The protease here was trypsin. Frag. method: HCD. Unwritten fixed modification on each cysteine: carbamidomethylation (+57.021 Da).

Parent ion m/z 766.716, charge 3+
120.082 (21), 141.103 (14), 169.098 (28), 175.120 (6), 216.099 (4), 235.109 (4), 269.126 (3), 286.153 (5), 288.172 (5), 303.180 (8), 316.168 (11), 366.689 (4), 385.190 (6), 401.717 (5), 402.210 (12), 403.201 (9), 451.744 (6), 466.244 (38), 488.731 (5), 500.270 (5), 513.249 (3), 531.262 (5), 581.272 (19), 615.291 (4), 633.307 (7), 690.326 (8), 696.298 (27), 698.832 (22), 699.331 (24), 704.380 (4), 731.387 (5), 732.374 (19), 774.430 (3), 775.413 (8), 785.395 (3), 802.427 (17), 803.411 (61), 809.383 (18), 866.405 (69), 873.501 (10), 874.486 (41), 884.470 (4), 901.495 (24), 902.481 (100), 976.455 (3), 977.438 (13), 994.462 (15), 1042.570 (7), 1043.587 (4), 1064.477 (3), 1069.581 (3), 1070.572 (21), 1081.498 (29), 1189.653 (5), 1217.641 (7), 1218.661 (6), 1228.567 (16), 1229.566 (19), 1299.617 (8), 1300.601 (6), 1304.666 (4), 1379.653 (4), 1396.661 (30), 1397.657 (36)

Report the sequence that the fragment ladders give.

The precursor's neutral mass is 2297.126 Da, given m/z 766.716 and charge 3+.

Reading the y ions from the C-terminus, with water plus a proton (19.018) as the start:
y1 175.120: +156.102 = R
y(n) 303.180: +128.060 = a gap consistent with Q, or A + G
y(n) 466.244: +163.064 = Y
y(n) 581.272: +115.028 = D
y(n) 696.298: +115.026 = D
y(n) 809.383: +113.085 = L/I
y(n) 866.405: +57.022 = G
y(n) 994.462: +128.057 = Q
y(n) 1081.498: +87.036 = S
y(n) 1228.567: +147.069 = F
y(n) 1299.617: +71.050 = A
y(n) 1396.661: +97.044 = P
MH+ - last y ion: 901.47 = a gap, not read here

Start at 1.007 (a proton) and follow the b series from the N-terminus:
b2 286.153: +285.146 = a gap consistent with E + R, or V + W
b(n) 633.307: +347.154 = a gap, not read here
b(n) 732.374: +99.067 = V
b(n) 803.411: +71.037 = A
b(n) 902.481: +99.070 = V
b(n) 1070.572: +168.091 = a gap consistent with A + P
b(n) 1217.641: +147.069 = F
b(n) 1304.666: +87.025 = S

These singly charged ions give only part of the sequence: <gap 285.146><gap 347.154>VAVPAFSQGLDDY<gap 128.060>R. Mass does not tell L from I, so L stands for either.

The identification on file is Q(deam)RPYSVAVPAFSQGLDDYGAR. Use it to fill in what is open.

285.146 = Q(deam)R (calculated 285.144)
347.154 = PYS (calculated 347.148)
128.060 = GA (calculated 128.059)
Its calculated mass is 2297.108 Da, and the precursor gives 2297.126.

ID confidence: 99%
Matched peaks: {"immonium F": 120.08, "internal-PA-CO": 141.10, "internal-PA": 169.10, "y1": 175.12, "internal-SQ": 216.10, "internal-FS": 235.11, "b2-NH3": 269.13, "b2": 286.15, "y3": 303.18, "internal-PAF": 316.17, "b6 2+": 366.69, "b7 2+": 402.21, "internal-PAFS": 403.20, "b8 2+": 451.74, "y4": 466.24, "y9-H2O 2+": 488.73, "b9 2+": 500.27, "internal-PAFSQ": 531.26, "y5": 581.27, "b5-H2O": 615.29, "b5": 633.31, "y13-NH3 2+": 690.33, "y6": 696.30, "y13 2+": 698.83, "y13 2+ isotope": 699.33, "a6": 704.38, "b6": 732.37, "a7": 775.41, "b7-H2O": 785.40, "b7": 803.41, "y7": 809.38, "y8": 866.41, "a8": 874.49, "b8-H2O": 884.47, "b8": 902.48, "y9-H2O": 976.46, "y9-NH3": 977.44, "y9": 994.46, "a10": 1042.57, "y10-NH3": 1064.48, "b10": 1070.57, "y10": 1081.50, "a11": 1189.65, "b11": 1217.64, "y11": 1228.57, "y11 isotope": 1229.57, "y12": 1299.62, "b12": 1304.67, "y13": 1396.66, "y13 isotope": 1397.66}